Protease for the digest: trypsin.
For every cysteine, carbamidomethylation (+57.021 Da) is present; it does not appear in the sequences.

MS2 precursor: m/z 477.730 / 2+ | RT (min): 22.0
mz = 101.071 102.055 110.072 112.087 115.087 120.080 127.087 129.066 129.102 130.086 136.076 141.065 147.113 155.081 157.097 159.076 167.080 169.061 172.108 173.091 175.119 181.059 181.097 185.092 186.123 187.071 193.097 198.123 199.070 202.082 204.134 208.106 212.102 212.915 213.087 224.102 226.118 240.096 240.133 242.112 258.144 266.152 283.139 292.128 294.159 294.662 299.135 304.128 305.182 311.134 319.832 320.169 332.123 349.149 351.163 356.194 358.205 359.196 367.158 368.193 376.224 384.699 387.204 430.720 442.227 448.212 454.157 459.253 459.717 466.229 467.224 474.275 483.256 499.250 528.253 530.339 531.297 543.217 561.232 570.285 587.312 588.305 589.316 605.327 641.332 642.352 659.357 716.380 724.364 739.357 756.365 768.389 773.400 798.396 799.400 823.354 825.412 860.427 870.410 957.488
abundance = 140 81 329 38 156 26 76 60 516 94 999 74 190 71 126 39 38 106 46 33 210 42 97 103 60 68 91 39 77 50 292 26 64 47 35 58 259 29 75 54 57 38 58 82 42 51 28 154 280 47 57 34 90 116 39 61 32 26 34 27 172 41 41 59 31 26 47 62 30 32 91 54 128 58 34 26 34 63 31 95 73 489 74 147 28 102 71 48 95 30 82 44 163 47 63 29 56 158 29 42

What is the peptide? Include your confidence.
EGYQTATGK - 99%

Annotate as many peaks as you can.
mz,ion
101.071,imm. Q
102.055,a1
129.102,y1-H2O
130.086,y1-NH3
136.076,imm. Y
147.113,y1
159.076,a2
169.061,b2-H2O
186.123,y2-H2O
187.071,b2
204.134,y2
294.159,y6-H2O++
305.182,y3
332.123,b3-H2O
349.149,internal GYQ
358.205,y4-H2O
359.196,y4-NH3
376.224,y4
384.699,y7++
459.253,y5-H2O
561.232,b5-H2O
587.312,y6-H2O
588.305,y6-NH3
605.327,y6
768.389,y7
825.412,y8
Likely interfering peptide: KEPQPSGPQPSGGAGGGGGKR, 4+, precursor 477.24. Ions: y1 175.119, b2 258.144, y5 474.275, b4 483.256, y6 531.297, y8 659.357, y9 716.380, b7 724.364, y10 773.400, y11 860.427, y12 957.488